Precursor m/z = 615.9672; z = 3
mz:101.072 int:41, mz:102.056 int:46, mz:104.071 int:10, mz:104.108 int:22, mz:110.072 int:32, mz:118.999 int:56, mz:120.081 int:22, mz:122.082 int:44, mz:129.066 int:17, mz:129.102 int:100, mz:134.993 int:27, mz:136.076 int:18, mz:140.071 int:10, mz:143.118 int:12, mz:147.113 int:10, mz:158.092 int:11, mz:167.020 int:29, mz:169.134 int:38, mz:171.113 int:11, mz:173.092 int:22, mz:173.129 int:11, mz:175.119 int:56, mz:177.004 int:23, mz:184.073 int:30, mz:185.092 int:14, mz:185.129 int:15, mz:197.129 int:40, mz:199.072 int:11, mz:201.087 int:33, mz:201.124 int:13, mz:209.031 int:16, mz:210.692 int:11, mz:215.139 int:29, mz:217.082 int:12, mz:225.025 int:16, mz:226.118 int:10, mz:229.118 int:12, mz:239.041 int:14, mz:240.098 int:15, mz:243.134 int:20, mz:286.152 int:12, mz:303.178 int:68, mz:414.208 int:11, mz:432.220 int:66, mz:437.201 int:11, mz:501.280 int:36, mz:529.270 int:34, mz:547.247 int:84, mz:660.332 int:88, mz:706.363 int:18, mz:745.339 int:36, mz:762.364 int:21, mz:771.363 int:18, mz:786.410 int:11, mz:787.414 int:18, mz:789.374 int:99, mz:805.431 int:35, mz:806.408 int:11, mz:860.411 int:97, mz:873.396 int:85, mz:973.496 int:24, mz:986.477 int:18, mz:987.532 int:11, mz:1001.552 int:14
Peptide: KVGEDSEQLAELDEQR
Reliability: 99%
Other candidates: -
Bonds covered: 9 of 15
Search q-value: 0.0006
Precursor neutral mass: 1844.880 Da
What each peak is:
101.072  imm Q
102.056  imm E
158.092  y(1)-NH3
173.092  AE-CO internal
175.119  y(1)
185.129  LA internal
199.072  SE-H2O internal
201.087  AE internal
201.124  LD-CO internal
215.139  EL-CO internal
217.082  SE internal
229.118  LD internal
243.134  EL internal
286.152  y(2)-NH3
303.178  y(2)
414.208  y(3)-H2O
432.220  y(3)
437.201  b(8) 2+
547.247  y(4)
660.332  y(5)
745.339  b(7)
771.363  y(6)-H2O
789.374  y(6)
860.411  y(7)
873.396  b(8)
973.496  y(8)
986.477  b(9)

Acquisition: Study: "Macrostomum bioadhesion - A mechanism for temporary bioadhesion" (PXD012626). Organism of origin: Macrostomum lignano. The sample: strain: DV1. The sample was digested using trypsin. Instrument and fragmentation method: Q Exactive, HCD.